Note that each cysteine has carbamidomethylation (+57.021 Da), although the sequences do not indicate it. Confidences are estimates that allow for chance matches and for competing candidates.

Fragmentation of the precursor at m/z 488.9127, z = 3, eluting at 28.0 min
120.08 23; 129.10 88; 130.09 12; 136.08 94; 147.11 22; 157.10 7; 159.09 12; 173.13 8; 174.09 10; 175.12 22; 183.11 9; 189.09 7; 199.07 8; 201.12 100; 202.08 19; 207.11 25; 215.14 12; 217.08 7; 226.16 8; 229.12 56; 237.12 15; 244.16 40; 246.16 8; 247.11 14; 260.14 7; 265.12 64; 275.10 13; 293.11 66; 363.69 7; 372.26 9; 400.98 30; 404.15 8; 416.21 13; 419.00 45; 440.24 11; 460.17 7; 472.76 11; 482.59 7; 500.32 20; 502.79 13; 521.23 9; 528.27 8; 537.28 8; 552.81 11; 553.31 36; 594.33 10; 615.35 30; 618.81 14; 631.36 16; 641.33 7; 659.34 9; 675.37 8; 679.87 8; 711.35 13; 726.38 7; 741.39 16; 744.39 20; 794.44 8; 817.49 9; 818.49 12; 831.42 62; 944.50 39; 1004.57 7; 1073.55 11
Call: VEYELSEDGAKPK
Posterior probability: 99%
Modifications: none; Chemical formula: C64H101N15O24; Calculated mass: 1463.7144 Da; Bond coverage: 10 of 12; Residues whose order the peaks leave open: V1-E2, G9-A10
Fragment annotation: 147.11 -> y1+, 244.16 -> y2+, 372.26 -> y3+, 500.32 -> y5+, 615.35 -> y6+, 744.39 -> y7+, 831.42 -> y8+, 416.21 -> y8++, 944.50 -> y9+, 472.76 -> y9++, 1073.55 -> y10+, 537.28 -> y10++, 618.81 -> y11++, 229.12 -> b2+, 521.23 -> b4+, 129.10 -> y1-H2O+, 130.09 -> y1-NH3+, 226.16 -> y2-H2O+, 726.38 -> y7-H2O+, 363.69 -> y7-H2O++, 528.27 -> y10-H2O++, 201.12 -> a2+, 189.09 -> internal SE-CO, 199.07 -> internal SE-H2O, 217.08 -> internal SE, 265.12 -> internal EY-CO, 275.10 -> internal EY-H2O, 293.11 -> internal EY, 136.08 -> imm. Y

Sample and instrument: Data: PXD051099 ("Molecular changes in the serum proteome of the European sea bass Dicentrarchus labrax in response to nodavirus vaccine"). The sample originates from Dicentrarchus labrax. Enzyme: trypsin. Analysis was carried out on Orbitrap Exploris 480.